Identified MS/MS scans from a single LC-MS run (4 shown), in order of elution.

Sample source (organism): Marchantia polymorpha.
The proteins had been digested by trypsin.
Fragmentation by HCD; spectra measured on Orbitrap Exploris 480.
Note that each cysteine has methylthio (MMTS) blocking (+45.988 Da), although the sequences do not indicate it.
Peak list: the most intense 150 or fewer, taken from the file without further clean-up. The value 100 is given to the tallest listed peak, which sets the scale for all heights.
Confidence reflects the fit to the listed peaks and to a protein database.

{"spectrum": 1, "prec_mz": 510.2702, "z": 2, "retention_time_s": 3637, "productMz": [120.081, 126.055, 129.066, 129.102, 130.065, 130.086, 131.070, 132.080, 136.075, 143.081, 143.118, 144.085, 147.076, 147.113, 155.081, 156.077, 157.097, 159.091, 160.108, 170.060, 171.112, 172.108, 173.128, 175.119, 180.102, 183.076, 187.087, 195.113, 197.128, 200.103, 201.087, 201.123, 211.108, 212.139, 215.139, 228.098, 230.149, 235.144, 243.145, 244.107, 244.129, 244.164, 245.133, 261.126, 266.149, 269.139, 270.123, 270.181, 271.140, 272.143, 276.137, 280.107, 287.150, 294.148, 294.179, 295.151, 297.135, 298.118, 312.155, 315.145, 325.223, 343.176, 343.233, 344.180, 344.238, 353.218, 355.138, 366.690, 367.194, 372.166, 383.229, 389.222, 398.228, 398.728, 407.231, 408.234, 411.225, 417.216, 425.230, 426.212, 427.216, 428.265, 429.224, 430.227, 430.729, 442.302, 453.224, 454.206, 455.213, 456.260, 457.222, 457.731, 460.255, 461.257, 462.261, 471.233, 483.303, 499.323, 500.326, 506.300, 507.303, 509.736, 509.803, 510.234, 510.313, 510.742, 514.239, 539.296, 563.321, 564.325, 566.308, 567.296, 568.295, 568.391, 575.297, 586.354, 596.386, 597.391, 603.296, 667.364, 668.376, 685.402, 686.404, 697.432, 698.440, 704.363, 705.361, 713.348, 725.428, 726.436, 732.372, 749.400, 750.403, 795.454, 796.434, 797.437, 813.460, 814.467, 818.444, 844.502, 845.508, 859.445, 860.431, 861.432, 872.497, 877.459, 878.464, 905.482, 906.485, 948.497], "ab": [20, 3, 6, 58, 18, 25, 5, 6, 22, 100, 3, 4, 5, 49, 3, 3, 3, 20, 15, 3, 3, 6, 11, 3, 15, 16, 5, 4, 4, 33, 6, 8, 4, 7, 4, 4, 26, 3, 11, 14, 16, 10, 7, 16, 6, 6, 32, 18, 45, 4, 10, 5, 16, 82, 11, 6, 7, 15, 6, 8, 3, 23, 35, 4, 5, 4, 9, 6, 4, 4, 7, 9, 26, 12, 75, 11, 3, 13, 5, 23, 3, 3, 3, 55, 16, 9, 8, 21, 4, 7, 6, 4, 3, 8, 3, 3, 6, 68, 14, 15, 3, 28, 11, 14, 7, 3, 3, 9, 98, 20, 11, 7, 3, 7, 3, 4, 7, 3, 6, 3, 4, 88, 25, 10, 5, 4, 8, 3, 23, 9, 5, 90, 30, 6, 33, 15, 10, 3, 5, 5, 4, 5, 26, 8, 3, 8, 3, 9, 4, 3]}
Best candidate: AAQWGVLM(ox)K, 99%
Chemical formula: C46H74N12O12S
Labelled peaks: y1-H2O at 129.102, y1-NH3 at 130.086, b2 at 143.081, b2+i at 144.085, y1 at 147.113, Imm-W at 159.091, y2-CH4SO at 230.149, a3 at 243.145, int(GVL) at 270.181, b3 at 271.140, b3+i at 272.143, y2-H2O at 276.137, y2 at 294.148, y2+i at 295.151, int(WGV) at 343.176, int(WGV)+i at 344.180, y6-NH3(2+) at 366.690, y6-NH3(2+)+i at 367.194, int(QWG) at 372.166, y3-H2O at 389.222, y3 at 407.231, y3+i at 408.234, int(GVLM(ox)) at 417.216, a4 at 429.224, int(WGVL) at 456.260, b4 at 457.222, int(QWGV) at 471.233, y4 at 506.300, y4+i at 507.303, b5 at 514.239, y5 at 563.321, y5+i at 564.325, y6-CH4SO at 685.402, y6-CH4SO+i at 686.404, y6-NH3 at 732.372, y6 at 749.400, y6+i at 750.403, y7-CH4SO at 813.460, y7-CH4SO+i at 814.467, y7-NH3 at 860.431, y7-NH3+i at 861.432, y7 at 877.459, y7+i at 878.464, y8 at 948.497
Probable co-eluting peptide: LGYVSGVVPK (2+, m/z 509.80): b2 at 171.112, y2 at 244.164, y3 at 343.233, y4 at 442.302, y5 at 499.323, y6 at 586.354

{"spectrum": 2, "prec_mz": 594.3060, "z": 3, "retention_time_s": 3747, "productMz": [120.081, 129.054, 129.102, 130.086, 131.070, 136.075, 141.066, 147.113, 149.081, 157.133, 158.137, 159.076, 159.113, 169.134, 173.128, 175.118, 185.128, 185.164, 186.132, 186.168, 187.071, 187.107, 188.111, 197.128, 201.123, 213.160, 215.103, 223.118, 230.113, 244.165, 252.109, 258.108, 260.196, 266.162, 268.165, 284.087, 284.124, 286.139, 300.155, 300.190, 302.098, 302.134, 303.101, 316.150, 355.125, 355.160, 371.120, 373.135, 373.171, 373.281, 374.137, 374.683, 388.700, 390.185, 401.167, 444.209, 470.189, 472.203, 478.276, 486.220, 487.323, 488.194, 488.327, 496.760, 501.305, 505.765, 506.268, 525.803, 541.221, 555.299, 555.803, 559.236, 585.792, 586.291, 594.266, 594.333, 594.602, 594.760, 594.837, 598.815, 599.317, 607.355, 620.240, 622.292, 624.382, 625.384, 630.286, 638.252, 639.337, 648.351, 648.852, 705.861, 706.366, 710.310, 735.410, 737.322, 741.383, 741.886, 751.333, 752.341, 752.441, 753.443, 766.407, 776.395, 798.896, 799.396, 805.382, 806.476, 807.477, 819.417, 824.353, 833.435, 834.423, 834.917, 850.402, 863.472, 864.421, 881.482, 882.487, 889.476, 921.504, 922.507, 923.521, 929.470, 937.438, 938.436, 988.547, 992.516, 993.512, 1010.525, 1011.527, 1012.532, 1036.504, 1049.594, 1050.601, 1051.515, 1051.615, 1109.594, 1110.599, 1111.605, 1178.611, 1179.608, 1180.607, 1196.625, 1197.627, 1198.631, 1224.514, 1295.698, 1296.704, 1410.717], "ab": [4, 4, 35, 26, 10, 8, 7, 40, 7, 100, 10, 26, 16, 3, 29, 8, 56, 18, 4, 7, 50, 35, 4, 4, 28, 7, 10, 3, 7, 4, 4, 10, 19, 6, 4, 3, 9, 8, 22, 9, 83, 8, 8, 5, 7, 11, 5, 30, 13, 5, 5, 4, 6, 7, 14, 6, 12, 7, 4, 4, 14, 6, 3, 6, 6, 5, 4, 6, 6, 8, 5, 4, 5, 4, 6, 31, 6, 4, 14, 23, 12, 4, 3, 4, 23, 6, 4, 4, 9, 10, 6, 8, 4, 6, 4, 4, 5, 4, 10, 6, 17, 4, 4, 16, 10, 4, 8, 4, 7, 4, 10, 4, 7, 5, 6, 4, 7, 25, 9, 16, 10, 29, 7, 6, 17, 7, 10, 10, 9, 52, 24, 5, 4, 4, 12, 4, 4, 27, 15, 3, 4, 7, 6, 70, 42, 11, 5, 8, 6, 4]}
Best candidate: LADADVSVEEQHNLLK, 99%
Chemical formula: C76H125N21O28
Labelled peaks: y1-H2O at 129.102, y1-NH3 at 130.086, y1 at 147.113, a2 at 157.133, a2+i at 158.137, int(AD-CO) at 159.076, int(VS-CO) at 159.113, b2 at 185.128, b2+i at 186.132, int(AD) at 187.071, int(VS) at 187.107, int(VS)+i at 188.111, int(DV) at 215.103, int(EQ-CO) at 230.113, y4(2+) at 244.165, int(HN) at 252.109, int(EQ) at 258.108, y2 at 260.196, int(DVS-H2O) at 284.124, int(ADV) at 286.139, b3 at 300.155, int(DAD) at 302.098, int(DVS) at 302.134, int(DAD)+i at 303.101, int(SVE) at 316.150, int(ADAD) at 373.135, int(ADVS) at 373.171, y3 at 373.281, int(ADAD)+i at 374.137, int(DADV) at 401.167, int(HNLL) at 478.276, b5 at 486.220, y4 at 487.323, y4+i at 488.327, y8-H2O(2+) at 496.760, y8(2+) at 505.765, y8(2+)+i at 506.268, y9(2+) at 555.299, y9(2+)+i at 555.803, y10(2+) at 598.815, y10(2+)+i at 599.317, y5-NH3 at 607.355, y5 at 624.382, y5+i at 625.384, y11(2+) at 648.351, y11(2+)+i at 648.852, y12(2+) at 705.861, y12(2+)+i at 706.366, y6-NH3 at 735.410, y13(2+) at 741.383, y13(2+)+i at 741.886, y6 at 752.441, y6+i at 753.443, y14(2+) at 798.896, y14(2+)+i at 799.396, y7-H2O at 863.472, y7 at 881.482, y7+i at 882.487, y8-H2O at 992.516, y8-H2O+i at 993.512, y8 at 1010.525, y8+i at 1011.527, y8+2i at 1012.532, y9 at 1109.594, y9+i at 1110.599, y9+2i at 1111.605, y10-H2O at 1178.611, y10-NH3 at 1179.608, y10-NH3+i at 1180.607, y10 at 1196.625, y10+i at 1197.627, y10+2i at 1198.631, y11 at 1295.698, y11+i at 1296.704, y12 at 1410.717

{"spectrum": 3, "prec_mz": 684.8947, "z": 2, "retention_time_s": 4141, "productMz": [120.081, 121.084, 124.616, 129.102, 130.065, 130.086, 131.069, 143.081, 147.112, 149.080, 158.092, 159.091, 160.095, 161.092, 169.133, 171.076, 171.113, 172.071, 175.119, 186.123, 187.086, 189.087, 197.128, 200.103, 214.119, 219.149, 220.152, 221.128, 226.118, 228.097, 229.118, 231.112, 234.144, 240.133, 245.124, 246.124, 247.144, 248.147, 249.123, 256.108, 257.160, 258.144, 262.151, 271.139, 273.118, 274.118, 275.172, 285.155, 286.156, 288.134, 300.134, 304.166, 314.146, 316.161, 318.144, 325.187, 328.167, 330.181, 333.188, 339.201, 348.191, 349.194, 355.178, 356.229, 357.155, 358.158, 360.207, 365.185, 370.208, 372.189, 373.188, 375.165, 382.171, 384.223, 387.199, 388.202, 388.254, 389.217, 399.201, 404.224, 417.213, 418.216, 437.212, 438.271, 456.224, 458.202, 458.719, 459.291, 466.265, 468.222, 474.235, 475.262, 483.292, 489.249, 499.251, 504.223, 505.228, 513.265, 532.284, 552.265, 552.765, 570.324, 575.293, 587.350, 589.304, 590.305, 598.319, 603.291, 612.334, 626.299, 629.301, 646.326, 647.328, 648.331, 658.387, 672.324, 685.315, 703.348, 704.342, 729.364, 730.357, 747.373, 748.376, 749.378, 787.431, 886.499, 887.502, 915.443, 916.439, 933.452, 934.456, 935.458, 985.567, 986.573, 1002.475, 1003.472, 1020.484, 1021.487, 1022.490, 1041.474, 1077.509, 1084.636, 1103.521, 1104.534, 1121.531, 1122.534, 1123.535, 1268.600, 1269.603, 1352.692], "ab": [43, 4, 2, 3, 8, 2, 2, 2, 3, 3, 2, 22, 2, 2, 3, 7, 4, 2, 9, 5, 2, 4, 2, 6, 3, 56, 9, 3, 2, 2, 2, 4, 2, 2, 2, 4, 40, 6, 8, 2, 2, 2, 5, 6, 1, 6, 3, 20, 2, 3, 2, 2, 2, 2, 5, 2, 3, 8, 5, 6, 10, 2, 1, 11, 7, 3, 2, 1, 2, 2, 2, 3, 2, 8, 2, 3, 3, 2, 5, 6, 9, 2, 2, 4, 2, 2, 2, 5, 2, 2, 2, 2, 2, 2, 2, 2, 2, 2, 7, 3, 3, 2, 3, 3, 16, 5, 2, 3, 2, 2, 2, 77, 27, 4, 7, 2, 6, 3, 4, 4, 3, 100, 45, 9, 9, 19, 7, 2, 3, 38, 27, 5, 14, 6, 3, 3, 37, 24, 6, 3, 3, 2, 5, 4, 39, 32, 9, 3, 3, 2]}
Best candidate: LGNVVVEAQALQK, 90%
Chemical formula: C60H105N17O19
Labelled peaks: y1-H2O at 129.102, y1-NH3 at 130.086, y1 at 147.112, b2 at 171.113, a3 at 257.160, y2-NH3 at 258.144, y2 at 275.172, b3 at 285.155, b3+i at 286.156, a4 at 356.229, b4 at 384.223, y3 at 388.254, y4 at 459.291, b5-NH3 at 466.265, b5 at 483.292, y5-NH3 at 570.324, y5 at 587.350, y6 at 658.387, y7 at 787.431, y8 at 886.499, y8+i at 887.502, y9 at 985.567, y9+i at 986.573, y10 at 1084.636
Probable co-eluting peptide: VFTSWTGGGAAASR (2+, m/z 684.34): y1 at 175.119, b2 at 247.144, y2 at 262.151, y3 at 333.188, b3 at 348.191, y4 at 404.224, y5 at 475.262, y6 at 532.284, y7 at 589.304, y8 at 646.326, y9 at 747.373, y10 at 933.452, y11 at 1020.484, y12 at 1121.531, y13 at 1268.600

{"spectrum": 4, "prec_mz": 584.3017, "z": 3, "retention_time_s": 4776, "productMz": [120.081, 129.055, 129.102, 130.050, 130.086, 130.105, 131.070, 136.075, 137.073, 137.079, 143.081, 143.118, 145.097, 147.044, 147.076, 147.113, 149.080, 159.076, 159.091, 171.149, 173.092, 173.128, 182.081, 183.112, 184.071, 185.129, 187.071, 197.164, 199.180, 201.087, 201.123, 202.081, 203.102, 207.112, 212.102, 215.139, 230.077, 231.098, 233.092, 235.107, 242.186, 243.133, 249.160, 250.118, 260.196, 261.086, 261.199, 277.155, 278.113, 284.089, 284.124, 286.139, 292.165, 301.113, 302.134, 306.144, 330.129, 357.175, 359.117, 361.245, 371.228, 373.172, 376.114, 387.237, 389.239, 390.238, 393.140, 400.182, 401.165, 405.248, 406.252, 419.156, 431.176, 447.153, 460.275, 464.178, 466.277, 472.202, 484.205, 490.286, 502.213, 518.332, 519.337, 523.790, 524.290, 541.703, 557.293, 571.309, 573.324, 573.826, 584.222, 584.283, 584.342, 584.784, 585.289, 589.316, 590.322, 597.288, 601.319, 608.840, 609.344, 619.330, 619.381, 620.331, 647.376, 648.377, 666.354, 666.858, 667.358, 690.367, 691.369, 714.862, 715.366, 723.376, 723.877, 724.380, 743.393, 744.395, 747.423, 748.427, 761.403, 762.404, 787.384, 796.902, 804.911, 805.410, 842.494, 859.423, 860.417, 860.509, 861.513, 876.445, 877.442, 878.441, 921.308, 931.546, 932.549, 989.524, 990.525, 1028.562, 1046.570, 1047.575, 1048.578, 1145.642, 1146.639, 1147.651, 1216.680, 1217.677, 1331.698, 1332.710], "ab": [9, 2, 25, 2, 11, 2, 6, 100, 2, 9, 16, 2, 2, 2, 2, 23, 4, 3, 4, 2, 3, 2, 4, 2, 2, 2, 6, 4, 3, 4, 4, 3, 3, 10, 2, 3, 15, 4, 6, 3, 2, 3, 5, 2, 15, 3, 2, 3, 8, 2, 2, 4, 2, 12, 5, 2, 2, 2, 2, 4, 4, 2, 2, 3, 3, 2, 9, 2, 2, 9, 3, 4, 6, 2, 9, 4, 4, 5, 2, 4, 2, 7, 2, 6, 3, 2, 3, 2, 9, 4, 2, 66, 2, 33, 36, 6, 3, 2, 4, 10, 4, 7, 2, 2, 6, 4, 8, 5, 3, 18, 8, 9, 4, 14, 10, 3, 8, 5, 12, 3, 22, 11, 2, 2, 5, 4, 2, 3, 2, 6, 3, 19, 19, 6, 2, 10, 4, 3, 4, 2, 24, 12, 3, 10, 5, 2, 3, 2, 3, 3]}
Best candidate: AAYNDAVDALKEETLK, 99%
Chemical formula: C76H123N19O28
Labelled peaks: y1-H2O at 129.102, y1-NH3 at 130.086, y1-H2O+i at 130.105, Imm-Y at 136.075, Imm-Y+i at 137.079, b2 at 143.081, y1 at 147.113, int(DA-CO) at 159.076, int(AL) at 185.129, int(DA) at 187.071, int(ND-CO) at 202.081, int(ET-CO) at 203.102, int(AY-CO) at 207.112, int(TL) at 215.139, int(ND) at 230.077, int(ET) at 231.098, int(AY) at 235.107, y2-H2O at 242.186, int(YN-CO) at 250.118, y2 at 260.196, y2+i at 261.199, int(YN) at 278.113, int(DAV) at 286.139, int(NDA) at 301.113, b3 at 306.144, int(AVDA) at 357.175, y3 at 361.245, int(LKE) at 371.228, int(YND) at 393.140, int(NDAV) at 400.182, int(DAVD) at 401.165, int(AYND) at 464.178, y8(2+) at 466.277, y4 at 490.286, y9(2+) at 523.790, y9(2+)+i at 524.290, y10(2+) at 573.324, y10(2+)+i at 573.826, y5-H2O at 601.319, y11(2+) at 608.840, y11(2+)+i at 609.344, y5 at 619.330, y5+i at 620.331, y12(2+) at 666.354, y12(2+)+i at 666.858, y12(2+)+2i at 667.358, y13-NH3(2+) at 714.862, y13-NH3(2+)+i at 715.366, y13(2+) at 723.376, y13(2+)+i at 723.877, y13(2+)+2i at 724.380, y6 at 747.423, y6+i at 748.427, y14(2+) at 804.911, y14(2+)+i at 805.410, y7-H2O at 842.494, y7 at 860.509, y7+i at 861.513, y8 at 931.546, y8+i at 932.549, y9-H2O at 1028.562, y9 at 1046.570, y9+i at 1047.575, y9+2i at 1048.578, y10 at 1145.642, y10+i at 1146.639, y10+2i at 1147.651, y11 at 1216.680, y11+i at 1217.677, y12 at 1331.698, y12+i at 1332.710
Probable co-eluting peptide: KYILENDLATEAELK (3+, m/z 583.98): b2 at 292.165, y3 at 389.239, b3 at 405.248, y4 at 460.275, b4 at 518.332, y5 at 589.316, b5 at 647.376, y6 at 690.367, y7 at 761.403, b7 at 876.445, b8 at 989.524